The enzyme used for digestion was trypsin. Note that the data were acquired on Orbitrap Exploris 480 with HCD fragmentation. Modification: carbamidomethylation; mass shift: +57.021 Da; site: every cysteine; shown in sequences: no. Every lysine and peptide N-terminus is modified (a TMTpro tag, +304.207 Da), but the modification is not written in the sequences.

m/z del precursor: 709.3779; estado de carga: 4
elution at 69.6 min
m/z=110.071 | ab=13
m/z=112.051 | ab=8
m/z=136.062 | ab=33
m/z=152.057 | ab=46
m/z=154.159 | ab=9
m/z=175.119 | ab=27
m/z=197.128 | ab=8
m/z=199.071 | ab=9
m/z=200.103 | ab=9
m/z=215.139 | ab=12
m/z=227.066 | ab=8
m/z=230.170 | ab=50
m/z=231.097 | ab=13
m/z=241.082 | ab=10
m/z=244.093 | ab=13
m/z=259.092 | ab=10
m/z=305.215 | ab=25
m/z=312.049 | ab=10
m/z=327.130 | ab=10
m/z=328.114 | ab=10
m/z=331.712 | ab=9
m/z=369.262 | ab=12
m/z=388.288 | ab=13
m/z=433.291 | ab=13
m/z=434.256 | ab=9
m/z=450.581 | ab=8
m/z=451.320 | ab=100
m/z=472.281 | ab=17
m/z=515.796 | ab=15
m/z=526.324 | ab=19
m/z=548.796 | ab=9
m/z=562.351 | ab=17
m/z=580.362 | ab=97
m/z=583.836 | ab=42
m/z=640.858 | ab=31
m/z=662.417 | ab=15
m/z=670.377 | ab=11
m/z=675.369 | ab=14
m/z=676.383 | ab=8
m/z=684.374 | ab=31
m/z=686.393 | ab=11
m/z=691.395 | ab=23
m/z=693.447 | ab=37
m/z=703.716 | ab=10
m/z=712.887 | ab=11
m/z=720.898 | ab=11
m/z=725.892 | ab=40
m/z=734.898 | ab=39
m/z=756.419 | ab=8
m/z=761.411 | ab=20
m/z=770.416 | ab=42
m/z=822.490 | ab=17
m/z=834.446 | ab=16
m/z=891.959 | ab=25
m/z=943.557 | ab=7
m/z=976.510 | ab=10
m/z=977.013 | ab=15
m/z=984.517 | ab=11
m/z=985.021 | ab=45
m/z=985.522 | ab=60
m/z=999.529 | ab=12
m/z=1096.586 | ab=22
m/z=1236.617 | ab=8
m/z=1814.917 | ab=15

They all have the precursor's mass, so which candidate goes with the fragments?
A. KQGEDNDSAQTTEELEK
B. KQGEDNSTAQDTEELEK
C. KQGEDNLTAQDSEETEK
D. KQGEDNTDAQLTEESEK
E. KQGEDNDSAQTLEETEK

Answer: B
Number of matched b and y ions: 10 for A, 14 for B, 7 for C, 8 for D and 8 for E.

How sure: 99%
Peak identities:
  200.10 int(AQ)
  231.10 int(TE)
  241.08 int(EE-H2O)
  244.09 int(QD)
  259.09 int(EE)
  305.22 cleaved tag
  369.26 b1++
  433.29 b2++
  451.32 y1
  526.32 b4++
  562.35 y2-H2O
  580.36 y2
  583.84 b5++
  640.86 b6++
  675.37 b7-H2O++
  684.37 b7++
  693.45 y3
  725.89 b8-H2O++
  734.90 b8++
  761.41 b9-H2O++
  770.42 b9++
  822.49 y4
  834.45 b10++
  891.96 b11++